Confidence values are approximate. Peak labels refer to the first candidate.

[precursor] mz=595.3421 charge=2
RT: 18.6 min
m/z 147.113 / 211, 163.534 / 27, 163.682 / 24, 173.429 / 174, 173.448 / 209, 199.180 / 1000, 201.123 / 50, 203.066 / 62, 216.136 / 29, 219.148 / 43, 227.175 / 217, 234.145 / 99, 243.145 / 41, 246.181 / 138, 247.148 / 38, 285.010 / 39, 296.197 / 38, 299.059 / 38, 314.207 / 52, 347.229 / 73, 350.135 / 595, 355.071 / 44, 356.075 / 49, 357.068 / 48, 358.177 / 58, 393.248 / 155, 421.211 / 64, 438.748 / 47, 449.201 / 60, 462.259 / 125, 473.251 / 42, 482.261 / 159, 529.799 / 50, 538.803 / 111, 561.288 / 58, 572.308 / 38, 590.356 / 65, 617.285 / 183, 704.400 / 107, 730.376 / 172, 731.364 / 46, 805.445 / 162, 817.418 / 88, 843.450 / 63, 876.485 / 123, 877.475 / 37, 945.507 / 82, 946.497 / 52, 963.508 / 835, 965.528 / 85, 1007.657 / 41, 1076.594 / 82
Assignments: 147.113 is y1 +K | 234.145 is y2 +S | 347.229 is y3 +L | 462.259 is y4 +D | 590.356 is y5 +K | 704.400 is y6 +N | 805.445 is y7 +T | 876.485 is y8 +A | 438.748 is y8++ | 963.508 is y9 +S | 482.261 is y9++ | 1076.594 is y10 +I | 538.803 is y10++ | 227.175 is b2 +II | 314.207 is b3 +S | 843.450 is b8 | 216.136 is y2-H2O | 945.507 is y9-H2O | 946.497 is y9-NH3 | 473.251 is y9-H2O++ | 529.799 is y10-H2O++ | 296.197 is b3-H2O | 199.180 is a2 | 201.123 is int. IS | 243.145 is int. NK
First choice: IISATNKDLSK [99%]
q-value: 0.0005
Protein match: Transcriptional regulator, sigma-54-dependent (prdR, Q17ZY8)
Residues: 409-419
Species: Clostridioides difficile
Neutral mass: 1188.670 Da
Order not shown by the fragments: none

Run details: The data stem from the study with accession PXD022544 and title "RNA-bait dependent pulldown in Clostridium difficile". Organism of origin: Clostridioides difficile 630. The sample: strain: 630; material: cell lysate; extract: RNA-bait pull-down eluate (streptavidin beads). Proteins were digested with trypsin. Setup: Orbitrap Fusion, HCD.